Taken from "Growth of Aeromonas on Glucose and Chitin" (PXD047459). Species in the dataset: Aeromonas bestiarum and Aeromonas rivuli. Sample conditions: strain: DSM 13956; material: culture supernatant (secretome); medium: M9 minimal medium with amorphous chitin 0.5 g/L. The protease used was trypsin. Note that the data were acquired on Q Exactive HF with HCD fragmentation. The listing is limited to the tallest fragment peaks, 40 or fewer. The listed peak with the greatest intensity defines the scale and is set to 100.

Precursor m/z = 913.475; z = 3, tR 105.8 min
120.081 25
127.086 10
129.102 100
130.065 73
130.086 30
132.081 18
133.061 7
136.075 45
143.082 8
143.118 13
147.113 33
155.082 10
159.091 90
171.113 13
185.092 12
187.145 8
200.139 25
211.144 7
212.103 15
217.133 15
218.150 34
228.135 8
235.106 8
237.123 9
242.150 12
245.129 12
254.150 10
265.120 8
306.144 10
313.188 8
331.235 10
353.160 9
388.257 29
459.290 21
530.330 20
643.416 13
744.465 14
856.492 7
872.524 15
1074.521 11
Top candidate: AKGQDSSGPFVWTTYAAVQTLAAGIAK
Estimated confidence: probable, 90%
Bond coverage: 11 of 26
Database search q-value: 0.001
Neutral mass: 2737.403 Da
Identified fragments:
120.081 25 b3-H2O++
127.086 10 int GP-CO
129.102 100 y1-H2O
130.065 73 unknown
130.086 30 y1-NH3
132.081 18 unknown
133.061 7 unknown
136.075 45 immonium Y
143.082 8 int AA
143.118 13 int AV-CO
147.113 33 y1
155.082 10 int GP
159.091 90 immonium W
171.113 13 int AV
185.092 12 unknown
187.145 8 unknown
200.139 25 b2
211.144 7 unknown
212.103 15 unknown
217.133 15 int PF-CO
218.150 34 y2
228.135 8 int VQ
235.106 8 int YA
237.123 9 int TY-CO
242.150 12 int AAV
245.129 12 int PF
254.150 10 unknown
265.120 8 int TY
306.144 10 int YAA
313.188 8 int LAAG
331.235 10 y3
353.160 9 unknown
388.257 29 y4
459.290 21 y5
530.330 20 y6
643.416 13 y7
744.465 14 y8
856.492 7 unknown
872.524 15 y9
1074.521 11 b11